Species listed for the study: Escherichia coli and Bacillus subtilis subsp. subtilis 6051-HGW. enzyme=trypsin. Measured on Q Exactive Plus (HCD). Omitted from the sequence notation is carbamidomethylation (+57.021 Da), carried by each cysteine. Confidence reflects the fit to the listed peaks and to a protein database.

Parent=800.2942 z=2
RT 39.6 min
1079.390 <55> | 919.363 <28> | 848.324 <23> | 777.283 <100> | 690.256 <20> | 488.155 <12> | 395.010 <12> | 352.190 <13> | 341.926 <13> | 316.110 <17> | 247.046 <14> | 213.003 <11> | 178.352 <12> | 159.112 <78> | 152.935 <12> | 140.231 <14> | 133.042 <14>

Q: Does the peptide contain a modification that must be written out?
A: No, nothing to report.

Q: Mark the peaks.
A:
mz,ion
777.283,y7
159.112,a2
1079.390,y10
919.363,y9
848.324,y8
690.256,y6
316.110,y2
133.042,immonium C(cam)
488.155,y4

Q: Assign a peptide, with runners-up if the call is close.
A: SVSSCCAASTTGDCH
ID confidence: firm
Alternatives: none in contention

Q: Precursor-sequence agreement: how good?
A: The calculated m/z is 800.2952, so the error is -1.3 ppm.

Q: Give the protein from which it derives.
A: Fe(2+) transporter FeoB (feoB, Q8XED4, Escherichia coli), residues 759 to 773.

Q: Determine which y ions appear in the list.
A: y2, y4, y6, y7, y8, y9 and y10.